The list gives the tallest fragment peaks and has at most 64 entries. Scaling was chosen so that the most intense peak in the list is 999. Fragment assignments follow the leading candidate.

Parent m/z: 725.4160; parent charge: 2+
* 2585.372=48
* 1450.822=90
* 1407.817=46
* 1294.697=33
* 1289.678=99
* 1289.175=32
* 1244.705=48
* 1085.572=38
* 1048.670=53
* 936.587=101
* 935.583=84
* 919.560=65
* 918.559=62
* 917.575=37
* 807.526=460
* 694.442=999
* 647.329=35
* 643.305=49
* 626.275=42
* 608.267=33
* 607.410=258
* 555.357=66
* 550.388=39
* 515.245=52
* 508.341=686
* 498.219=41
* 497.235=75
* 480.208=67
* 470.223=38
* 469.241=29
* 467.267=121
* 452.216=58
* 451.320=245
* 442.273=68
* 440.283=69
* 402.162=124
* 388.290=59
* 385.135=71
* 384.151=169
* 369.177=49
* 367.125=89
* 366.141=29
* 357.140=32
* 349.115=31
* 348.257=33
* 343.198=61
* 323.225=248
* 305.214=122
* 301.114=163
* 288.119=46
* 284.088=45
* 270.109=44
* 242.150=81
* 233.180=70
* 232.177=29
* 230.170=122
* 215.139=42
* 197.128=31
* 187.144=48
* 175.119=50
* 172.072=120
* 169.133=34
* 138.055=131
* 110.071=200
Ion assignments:
y1+	451.320
y2+	508.341
y3+	607.410
y4+	694.442
y5+	807.526
y6+	935.583
y7+	1048.670
b2+	172.072
b3+	301.114
b4+	402.162
b5+	515.245
b6+	643.305
y6-H2O+	917.575
y6-NH3+	918.559
b3-NH3+	284.088
b4-H2O+	384.151
b4-NH3+	385.135
b5-H2O+	497.235
b5-NH3+	498.219
b6-NH3+	626.275
int(TL-CO)	187.144
int(TL-H2O)	197.128
int(TL)	215.139
int(LQ)	242.150
int(GET-H2O)	270.109
int(GET)	288.119
int(TLQ)	343.198
tag ion	305.214
y6-NH3+ isotope	919.560
Putative IDs:
- NGETLQISVGK[TMTpro], probability 0.99
Modifications: a TMTpro tag on K11 | Elemental formula: C56[13C]7H109N15[15N]2O21 | Explained intensity: 65% | Protein match: Thioredoxin-related transmembrane protein 4 (Tmx4, G3V912) | Location: 78-88 | Species: Rattus norvegicus

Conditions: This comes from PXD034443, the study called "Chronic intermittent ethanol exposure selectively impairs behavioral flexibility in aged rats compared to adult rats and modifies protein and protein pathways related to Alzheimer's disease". Species: Rattus norvegicus. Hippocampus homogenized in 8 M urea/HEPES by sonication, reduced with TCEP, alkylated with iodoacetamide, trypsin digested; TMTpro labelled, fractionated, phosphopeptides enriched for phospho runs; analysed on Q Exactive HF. Proteins were digested with trypsin. Instrument for these spectra: Q Exactive HF.